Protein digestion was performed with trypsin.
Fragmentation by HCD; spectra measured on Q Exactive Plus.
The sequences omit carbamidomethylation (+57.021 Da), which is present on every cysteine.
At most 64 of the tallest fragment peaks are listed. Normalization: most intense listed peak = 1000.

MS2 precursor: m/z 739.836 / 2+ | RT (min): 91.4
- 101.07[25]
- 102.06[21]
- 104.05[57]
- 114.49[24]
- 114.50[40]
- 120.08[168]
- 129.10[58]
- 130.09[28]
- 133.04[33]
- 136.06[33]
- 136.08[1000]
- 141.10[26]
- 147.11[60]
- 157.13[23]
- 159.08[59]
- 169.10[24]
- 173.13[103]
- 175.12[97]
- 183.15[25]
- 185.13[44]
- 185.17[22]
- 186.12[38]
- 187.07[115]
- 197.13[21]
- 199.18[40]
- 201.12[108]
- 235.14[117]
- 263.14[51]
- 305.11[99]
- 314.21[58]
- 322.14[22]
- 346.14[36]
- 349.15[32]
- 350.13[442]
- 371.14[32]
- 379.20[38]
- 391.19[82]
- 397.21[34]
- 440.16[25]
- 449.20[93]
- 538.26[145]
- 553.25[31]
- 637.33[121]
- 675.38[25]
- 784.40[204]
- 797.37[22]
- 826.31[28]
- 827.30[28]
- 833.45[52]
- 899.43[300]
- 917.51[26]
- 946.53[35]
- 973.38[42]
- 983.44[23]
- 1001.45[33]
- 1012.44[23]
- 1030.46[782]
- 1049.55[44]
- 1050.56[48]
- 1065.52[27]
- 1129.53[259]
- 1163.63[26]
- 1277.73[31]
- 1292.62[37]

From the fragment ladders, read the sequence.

Since the precursor at m/z 739.836 has charge 2+, its neutral mass is 1477.657 Da.

y-ion series, C-terminus onward, starting at 19.018 (water plus a proton):
y1 175.12: +156.10 = R
y3 391.19: +216.07 = a gap that could be D + T, or E + S
y4 538.26: +147.07 = F
y5 637.33: +99.07 = V
y6 784.40: +147.07 = F
y7 899.43: +115.03 = D
y8 1030.46: +131.03 = M
y9 1129.53: +99.07 = V
From the last y ion to the whole peptide (MH+): 349.13 = a gap that could be W + Y

Series: b; read from: N-terminus; start: a proton (1.007):
b? 187.07: +186.06 = a gap that could be W, or A + D, or E + G
b? 350.13: +163.06 = Y
b? 449.20: +99.07 = V

Reading, N- to C-terminus: (186.06 Da)YVMDFVF(216.07 Da)R (unresolved stretches are given as masses).

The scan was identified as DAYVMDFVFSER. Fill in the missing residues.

DA accounts for the 186.06 gap (calc. 186.064).
SE accounts for the 216.07 gap (calc. 216.075).
Calculated mass 1477.655 Da; observed 1477.657 Da.

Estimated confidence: 0.99
Annotated peaks: y1 at 175.12 | y3 at 391.19 | y4 at 538.26 | y5 at 637.33 | y6 at 784.40 | y7 at 899.43 | y8 at 1030.46 | y9 at 1129.53 | b2 at 187.07 | b3 at 350.13 | b4 at 449.20 | a2 at 159.08 | a3 at 322.14 | int(YV-CO) at 235.14 | int(YV) at 263.14 | int(VMD) at 346.14 | E immonium at 102.06 | M immonium at 104.05 | F immonium at 120.08 | Y immonium at 136.08